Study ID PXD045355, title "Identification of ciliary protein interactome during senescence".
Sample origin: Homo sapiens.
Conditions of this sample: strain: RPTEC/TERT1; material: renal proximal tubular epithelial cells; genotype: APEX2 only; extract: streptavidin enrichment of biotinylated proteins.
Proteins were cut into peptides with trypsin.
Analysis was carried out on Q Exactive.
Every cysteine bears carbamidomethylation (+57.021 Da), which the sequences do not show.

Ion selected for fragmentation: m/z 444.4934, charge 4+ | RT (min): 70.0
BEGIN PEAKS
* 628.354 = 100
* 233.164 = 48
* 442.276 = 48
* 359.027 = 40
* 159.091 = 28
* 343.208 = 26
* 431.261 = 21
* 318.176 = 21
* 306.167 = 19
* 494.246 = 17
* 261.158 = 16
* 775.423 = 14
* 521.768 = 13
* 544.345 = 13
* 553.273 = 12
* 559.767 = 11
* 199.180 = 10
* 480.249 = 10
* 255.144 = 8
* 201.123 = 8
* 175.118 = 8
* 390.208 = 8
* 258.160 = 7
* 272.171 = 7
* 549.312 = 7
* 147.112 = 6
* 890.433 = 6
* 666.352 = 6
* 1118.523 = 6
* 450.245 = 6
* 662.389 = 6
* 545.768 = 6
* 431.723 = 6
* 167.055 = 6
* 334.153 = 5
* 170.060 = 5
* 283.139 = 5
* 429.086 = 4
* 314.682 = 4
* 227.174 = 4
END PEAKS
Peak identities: y1 +K = 147.112, y2 +N = 261.158, y3 +G = 318.176, y4 +I = 431.261, y5 +L = 544.345, b7 = 890.433, b8^2 +P = 494.246, b9 +M = 1118.523, b9^2 = 559.767
Sequences that fit: {"VKDRDEFPMILIGNK": "99%"}
Molecular formula: C79H131N21O23S
Error: -0.1 ppm
Share of listed intensity explained: 20%
Bonds covered: 8 of 14
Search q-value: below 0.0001
Source protein: Ras-related protein R-Ras2 (RRAS2, P62070)
Order not fixed by the main ion series: V1-F7